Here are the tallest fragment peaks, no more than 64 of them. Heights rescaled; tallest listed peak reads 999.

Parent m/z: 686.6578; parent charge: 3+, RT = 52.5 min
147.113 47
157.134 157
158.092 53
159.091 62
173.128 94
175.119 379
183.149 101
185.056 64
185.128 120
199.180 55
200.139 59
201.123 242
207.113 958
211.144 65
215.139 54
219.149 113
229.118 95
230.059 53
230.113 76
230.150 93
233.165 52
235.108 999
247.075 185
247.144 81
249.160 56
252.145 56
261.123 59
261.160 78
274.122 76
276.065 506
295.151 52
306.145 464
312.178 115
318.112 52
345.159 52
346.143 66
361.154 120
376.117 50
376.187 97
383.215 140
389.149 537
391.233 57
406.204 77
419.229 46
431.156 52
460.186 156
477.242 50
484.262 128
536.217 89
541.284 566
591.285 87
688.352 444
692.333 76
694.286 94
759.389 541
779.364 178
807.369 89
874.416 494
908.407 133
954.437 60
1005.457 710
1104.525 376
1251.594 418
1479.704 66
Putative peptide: YAALC[Carbamidomethyl]DIFVMDAFGTAHR (99%)
Modified residues: carbamidomethylation on C5
Theoretical neutral mass: 2056.9499 Da
Precursor error: +0.8 ppm
Explained intensity: 85%
Bond coverage: 16 of 17
Protein: Phosphoglycerate kinase (pgk, B6EMW2)
Residues: 129-146
Observed mass: 2056.952 Da
Residues the ladder does not order: Y1-A2
Fragment assignments:
157.134: int(AL-CO)
158.092: y1-NH3
175.119: y1
185.128: int(AL)
201.123: int(DI-CO)
207.113: a2
219.149: int(FV-CO)
229.118: int(DI)
230.113: int(GTA)
233.165: int(IF-CO)
235.108: b2
247.075: int(MD)
247.144: int(FV)
261.160: int(IF)
274.122: int(LC[Carbamidomethyl])
276.065: int(C[Carbamidomethyl]D)
295.151: y2-NH3
306.145: b3
312.178: y2
318.112: int(MDA)
345.159: int(ALC[Carbamidomethyl])
346.143: int(VMD)
376.187: int(DIF)
383.215: y3
389.149: int(LC[Carbamidomethyl]D)
391.233: a4
419.229: b4
460.186: int(ALC[Carbamidomethyl]D)
484.262: y4
536.217: int(C[Carbamidomethyl]DIF)
541.284: y5
688.352: y6
694.286: b6
759.389: y7
807.369: b7
874.416: y8
954.437: b8
1005.457: y9
1104.525: y10
1251.594: y11
1479.704: y13

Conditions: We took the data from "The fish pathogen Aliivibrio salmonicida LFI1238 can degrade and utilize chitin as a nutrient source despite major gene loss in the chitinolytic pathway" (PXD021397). Sample organism: Aliivibrio salmonicida LFI1238. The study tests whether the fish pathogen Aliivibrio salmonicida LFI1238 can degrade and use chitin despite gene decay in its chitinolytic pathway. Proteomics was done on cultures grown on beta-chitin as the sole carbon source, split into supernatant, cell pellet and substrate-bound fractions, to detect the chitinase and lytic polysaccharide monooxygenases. Experimental condition: strain: LFI1238; medium: minimal medium with 1% beta-chitin as sole carbon source; time: mid-exponential phase. The enzyme used for digestion was trypsin. How were the spectra acquired? On Q Exactive, using HCD.